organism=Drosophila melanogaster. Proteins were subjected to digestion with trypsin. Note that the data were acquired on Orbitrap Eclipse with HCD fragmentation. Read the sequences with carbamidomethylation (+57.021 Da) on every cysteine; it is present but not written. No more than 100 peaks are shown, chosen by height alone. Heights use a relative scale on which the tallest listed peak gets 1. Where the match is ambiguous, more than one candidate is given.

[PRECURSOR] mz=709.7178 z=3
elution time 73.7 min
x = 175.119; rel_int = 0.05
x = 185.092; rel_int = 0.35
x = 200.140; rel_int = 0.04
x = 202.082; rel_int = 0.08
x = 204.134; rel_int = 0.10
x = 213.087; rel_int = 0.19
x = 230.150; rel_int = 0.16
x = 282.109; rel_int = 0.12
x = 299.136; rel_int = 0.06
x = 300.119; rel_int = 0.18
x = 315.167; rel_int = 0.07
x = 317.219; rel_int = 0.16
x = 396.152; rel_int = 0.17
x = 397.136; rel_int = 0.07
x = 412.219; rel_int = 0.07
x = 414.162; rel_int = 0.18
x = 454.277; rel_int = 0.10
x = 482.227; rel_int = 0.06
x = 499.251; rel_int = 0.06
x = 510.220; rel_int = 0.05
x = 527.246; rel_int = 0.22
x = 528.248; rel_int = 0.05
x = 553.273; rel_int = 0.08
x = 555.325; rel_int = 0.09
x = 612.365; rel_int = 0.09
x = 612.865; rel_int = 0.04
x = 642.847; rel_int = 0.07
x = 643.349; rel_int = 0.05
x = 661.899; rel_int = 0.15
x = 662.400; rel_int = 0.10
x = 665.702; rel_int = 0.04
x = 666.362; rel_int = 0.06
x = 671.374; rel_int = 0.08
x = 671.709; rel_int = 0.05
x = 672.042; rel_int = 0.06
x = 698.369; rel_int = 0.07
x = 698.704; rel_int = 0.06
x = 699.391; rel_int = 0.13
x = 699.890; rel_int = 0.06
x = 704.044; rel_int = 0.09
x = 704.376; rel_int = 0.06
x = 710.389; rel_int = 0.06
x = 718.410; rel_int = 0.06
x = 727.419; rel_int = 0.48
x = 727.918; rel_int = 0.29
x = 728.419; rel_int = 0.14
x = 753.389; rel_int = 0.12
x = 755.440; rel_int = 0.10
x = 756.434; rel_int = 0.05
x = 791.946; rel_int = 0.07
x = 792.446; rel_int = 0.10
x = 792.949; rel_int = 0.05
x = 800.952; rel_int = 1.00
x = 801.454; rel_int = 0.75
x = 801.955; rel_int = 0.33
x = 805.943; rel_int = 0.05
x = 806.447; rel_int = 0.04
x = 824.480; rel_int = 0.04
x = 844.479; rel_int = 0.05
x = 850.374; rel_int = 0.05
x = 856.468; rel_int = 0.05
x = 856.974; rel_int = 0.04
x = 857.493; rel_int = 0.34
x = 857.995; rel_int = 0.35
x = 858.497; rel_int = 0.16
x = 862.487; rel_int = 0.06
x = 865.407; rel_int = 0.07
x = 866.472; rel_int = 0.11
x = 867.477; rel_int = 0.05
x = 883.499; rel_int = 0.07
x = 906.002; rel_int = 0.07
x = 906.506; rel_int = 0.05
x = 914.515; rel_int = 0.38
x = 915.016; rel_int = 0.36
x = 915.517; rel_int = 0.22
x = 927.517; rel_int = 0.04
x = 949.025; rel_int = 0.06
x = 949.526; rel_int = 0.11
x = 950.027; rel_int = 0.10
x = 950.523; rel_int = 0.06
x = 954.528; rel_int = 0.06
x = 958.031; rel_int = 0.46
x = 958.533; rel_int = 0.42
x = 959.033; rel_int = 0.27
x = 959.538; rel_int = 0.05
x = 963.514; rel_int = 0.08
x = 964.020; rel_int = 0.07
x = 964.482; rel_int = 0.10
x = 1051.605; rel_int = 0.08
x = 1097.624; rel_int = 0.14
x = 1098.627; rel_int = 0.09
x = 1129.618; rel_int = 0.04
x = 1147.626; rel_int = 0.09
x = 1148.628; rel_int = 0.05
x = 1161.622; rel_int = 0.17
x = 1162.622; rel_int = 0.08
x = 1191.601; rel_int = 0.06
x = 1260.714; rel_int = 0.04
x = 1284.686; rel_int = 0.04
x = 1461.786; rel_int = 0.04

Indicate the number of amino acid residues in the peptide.
Residue count: 19.

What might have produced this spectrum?
DPSNLFMVRIAQSLTHLGK (confidence 0.99)

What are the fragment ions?
185.092 a2; 202.082 internal-SN; 204.134 y2; 213.087 b2; 282.109 b3-18; 299.136 internal-PSN; 300.119 b3; 315.167 internal-SNL; 317.219 y3; 396.152 b4-18; 397.136 b4-17; 412.219 internal-PSNL; 414.162 b4; 454.277 y4; 499.251 a5; 510.220 b5-17; 527.246 b5; 528.248 b5 M+1; 555.325 y5; 612.365 y11^2; 612.865 y11^2 M+1; 661.899 y12^2; 662.400 y12^2 M+1; 671.374 y18^3; 671.709 y18^3 M+1; 672.042 y18^3 M+2; 704.044 p-17^3; 704.376 p-17^3 M+1; 718.410 y13-18^2; 727.419 y13^2; 727.918 y13^2 M+1; 728.419 y13^2 M+2; 755.440 y7; 791.946 y14-18^2; 792.446 y14-17^2; 792.949 y14-17^2 M+1; 800.952 y14^2; 801.454 y14^2 M+1; 801.955 y14^2 M+2; 857.493 y15^2; 857.995 y15^2 M+1; 858.497 y15^2 M+2; 866.472 y8-17; 867.477 y8-17 M+1; 883.499 y8; 906.002 y16-17^2; 906.506 y16-17^2 M+1; 914.515 y16^2; 915.016 y16^2 M+1; 915.517 y16^2 M+2; 949.025 y17-18^2; 949.526 y17-17^2; 950.027 y17-17^2 M+1; 950.523 y17-17^2 M+2; 954.528 y9; 958.031 y17^2; 958.533 y17^2 M+1; 959.033 y17^2 M+2; 959.538 y17^2 M+3
Probably mixed in: RVPQMVLLGGIVEETMLSR (3+, m/z 710.06): 175.119 y1; 824.480 b7; 865.407 y7; 964.482 y8; 1051.605 b10; 1191.601 y11